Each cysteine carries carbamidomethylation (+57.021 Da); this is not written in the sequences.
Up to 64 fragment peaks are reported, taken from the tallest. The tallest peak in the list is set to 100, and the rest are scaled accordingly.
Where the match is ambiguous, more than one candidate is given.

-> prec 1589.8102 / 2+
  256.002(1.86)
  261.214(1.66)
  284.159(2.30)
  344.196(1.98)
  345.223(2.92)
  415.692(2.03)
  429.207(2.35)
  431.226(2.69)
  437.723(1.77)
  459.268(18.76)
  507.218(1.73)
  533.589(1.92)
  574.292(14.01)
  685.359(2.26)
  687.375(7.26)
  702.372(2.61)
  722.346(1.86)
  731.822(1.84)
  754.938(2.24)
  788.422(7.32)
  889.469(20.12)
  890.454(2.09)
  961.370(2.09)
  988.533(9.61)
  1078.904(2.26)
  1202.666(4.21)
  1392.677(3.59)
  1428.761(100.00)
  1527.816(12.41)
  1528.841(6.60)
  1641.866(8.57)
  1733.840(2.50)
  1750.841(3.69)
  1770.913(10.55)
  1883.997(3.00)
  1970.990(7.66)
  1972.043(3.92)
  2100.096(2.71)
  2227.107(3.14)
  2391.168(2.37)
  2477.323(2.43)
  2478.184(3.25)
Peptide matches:
1) SIASPVFSYQQSLENVPETLVTTIDNGLR, 99%
Calculated monoisotopic mass: 3177.6194 Da | Error: -4.3 ppm | Share of listed intensity explained: 80% | Bonds covered: 14 of 28 | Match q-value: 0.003 | From protein: Mitochondrial-processing peptidase subunit beta (TRIADDRAFT_63547, B3RIC4) | Position in protein: 25-53 | Neutral mass: 3177.606 Da | Residues whose order the peaks leave open: S1-F7, S8-S12, P17-E18, T19-L20, G27-R29
Explained peaks: 1428.76 -> y13, 889.47 -> y8, 459.27 -> y4, 574.29 -> y5, 1527.82 -> y14, 1770.91 -> y16, 988.53 -> y9, 1641.87 -> y15, 788.42 -> y7, 687.38 -> y6, 1202.67 -> y11, 1750.84 -> b16, 1884.00 -> y17, 345.22 -> y3, 431.23 -> int SPVF, 702.37 -> b7, 1733.84 -> b16-NH3, 284.16 -> int SPV, 344.20 -> int PVF, 722.35 -> int PVFSYQ, 507.22 -> int SYQQ

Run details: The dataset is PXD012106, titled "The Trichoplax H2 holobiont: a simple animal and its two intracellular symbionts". Sample from Trichoplax sp. H2. Metaproteomics of whole Trichoplax H2 animals hosting two intracellular bacterial symbionts. Pooled samples of 10 or 30 individuals were analysed to characterise symbiont physiology. No experimental contrast between conditions is designed. Conditions of this sample: material: whole animals. The protease used was trypsin. How were the spectra acquired? On Q Exactive, using HCD.